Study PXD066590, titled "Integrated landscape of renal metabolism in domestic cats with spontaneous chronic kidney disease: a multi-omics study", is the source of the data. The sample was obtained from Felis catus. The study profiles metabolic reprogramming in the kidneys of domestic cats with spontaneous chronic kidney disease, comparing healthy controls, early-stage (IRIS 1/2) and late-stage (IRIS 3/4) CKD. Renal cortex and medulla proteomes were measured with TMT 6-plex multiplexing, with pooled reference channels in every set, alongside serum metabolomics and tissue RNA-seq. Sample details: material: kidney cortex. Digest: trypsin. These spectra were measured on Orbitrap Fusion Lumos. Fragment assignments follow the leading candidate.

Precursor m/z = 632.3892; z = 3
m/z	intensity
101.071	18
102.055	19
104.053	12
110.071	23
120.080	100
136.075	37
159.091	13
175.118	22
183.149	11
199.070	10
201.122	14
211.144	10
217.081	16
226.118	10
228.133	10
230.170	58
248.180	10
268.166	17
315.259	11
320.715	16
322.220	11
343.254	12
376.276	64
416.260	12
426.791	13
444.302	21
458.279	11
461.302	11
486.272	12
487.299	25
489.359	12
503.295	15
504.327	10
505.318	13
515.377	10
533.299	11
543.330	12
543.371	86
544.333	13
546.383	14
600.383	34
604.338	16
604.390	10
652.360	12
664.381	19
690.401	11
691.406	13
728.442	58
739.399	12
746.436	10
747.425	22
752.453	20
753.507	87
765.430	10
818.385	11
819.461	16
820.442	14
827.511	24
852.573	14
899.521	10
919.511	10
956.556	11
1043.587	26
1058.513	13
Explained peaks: 175.118 is y(1)+ +R, 416.260 is y(3)+ +QL, 487.299 is y(4)+ +A, 600.383 is y(5)+ +I, 728.442 is y(6)+ +Q, 827.511 is y(7)+ +V, 956.556 is y(8)+ +E, 1043.587 is y(9)+ +S, 343.254 is b(1)+ +(tmt)-I, 444.302 is b(2)+ +T, 543.371 is b(3)+ +V, 753.507 is b(5)+ +PL, 852.573 is b(6)+ +V, 315.259 is a(1)+, 515.377 is a(3)+, 101.071 is Imm-Q, 102.055 is Imm-E, 230.170 is tag ion
Candidate peptides:
1) (tmt)-ITVPLVSEVQIAQLR (99%)
Mods: a TMT 6/10/11-plex tag on the N-terminus
Monoisotopic mass: 1894.1454 Da
Cleavages seen: 12 of 14
Protein: Extended synaptotagmin 2 (ESYT2, A0ABI7VRF6)
Residues: 283-297
Organism: Felis catus